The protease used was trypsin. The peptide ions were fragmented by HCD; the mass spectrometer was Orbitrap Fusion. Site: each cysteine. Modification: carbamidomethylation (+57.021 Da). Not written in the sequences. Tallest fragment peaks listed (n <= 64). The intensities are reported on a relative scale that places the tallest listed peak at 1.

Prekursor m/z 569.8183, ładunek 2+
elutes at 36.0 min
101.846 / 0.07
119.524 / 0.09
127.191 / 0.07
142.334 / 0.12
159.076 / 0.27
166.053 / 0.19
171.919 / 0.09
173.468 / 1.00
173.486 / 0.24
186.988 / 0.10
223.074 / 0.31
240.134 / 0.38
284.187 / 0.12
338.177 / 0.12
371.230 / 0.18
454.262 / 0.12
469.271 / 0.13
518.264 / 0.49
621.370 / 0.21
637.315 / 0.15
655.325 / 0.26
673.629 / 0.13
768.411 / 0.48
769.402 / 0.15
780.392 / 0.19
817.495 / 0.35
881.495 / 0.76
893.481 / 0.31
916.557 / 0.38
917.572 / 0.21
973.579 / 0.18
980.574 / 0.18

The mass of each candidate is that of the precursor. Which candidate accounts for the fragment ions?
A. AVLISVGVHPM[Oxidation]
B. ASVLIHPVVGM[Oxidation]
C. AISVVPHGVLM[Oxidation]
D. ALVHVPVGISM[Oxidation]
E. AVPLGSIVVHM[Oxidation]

Candidate B: ASVLIHPVVGM[Oxidation]. Ion matches (b and y): 3 for A, 13 for B, 4 for C, 2 for D and 2 for E.

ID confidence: 99%
Ions assigned: y1 166.053, y2 223.074, y5 518.264, y6 655.325, y7 768.411, y8 881.495, y9 980.574, b2 159.076, b4 371.230, b6 621.370, b8 817.495, b9 916.557, b10 973.579, b3-H2O 240.134